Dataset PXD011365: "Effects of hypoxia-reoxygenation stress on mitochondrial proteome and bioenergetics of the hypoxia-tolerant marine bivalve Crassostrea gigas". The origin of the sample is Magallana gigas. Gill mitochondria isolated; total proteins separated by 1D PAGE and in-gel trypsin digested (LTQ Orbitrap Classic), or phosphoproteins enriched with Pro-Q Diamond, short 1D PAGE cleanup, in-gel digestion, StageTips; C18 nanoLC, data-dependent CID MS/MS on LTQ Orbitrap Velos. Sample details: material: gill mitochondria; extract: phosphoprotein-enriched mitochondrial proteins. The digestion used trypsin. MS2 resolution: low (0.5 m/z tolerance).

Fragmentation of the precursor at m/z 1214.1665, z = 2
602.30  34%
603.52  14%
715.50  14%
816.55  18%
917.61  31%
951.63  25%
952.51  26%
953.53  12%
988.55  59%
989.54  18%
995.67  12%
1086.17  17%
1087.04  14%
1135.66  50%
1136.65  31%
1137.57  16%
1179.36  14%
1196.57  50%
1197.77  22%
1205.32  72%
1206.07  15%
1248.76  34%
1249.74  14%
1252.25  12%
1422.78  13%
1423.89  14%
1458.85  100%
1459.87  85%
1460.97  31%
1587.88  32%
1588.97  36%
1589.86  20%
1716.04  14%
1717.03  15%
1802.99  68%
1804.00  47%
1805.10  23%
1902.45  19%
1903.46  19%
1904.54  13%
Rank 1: QQIGVVSQEPILFATTIAENIR [high]
Chemical formula: C108H179N29O34 | Monoisotopic mass: 2426.3169 Da | Precursor mass error: +0.6 ppm | Intensity explained: 75% | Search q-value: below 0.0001 | Observed mass: 2426.318 Da
Peaks accounted for:
y5	602.30
y6	715.50
y7	816.55
y8	917.61
y9	988.55
y10	1135.66
y11	1248.76
y13	1458.85
y14	1587.88
y15	1716.04
y16	1802.99
y20++	1086.17
b9-NH3	952.51
b13-NH3	1422.78
y17++ or b9-H2O	951.63
prec-H2O++	1205.32
b9-NH3 isotope	953.53
y9 isotope	989.54
y10 isotope	1136.65
y11 isotope	1249.74
b13-NH3 isotope	1423.89
y13 isotope	1459.87
y14 isotope	1588.97
y15 isotope	1717.03
y16 isotope	1804.00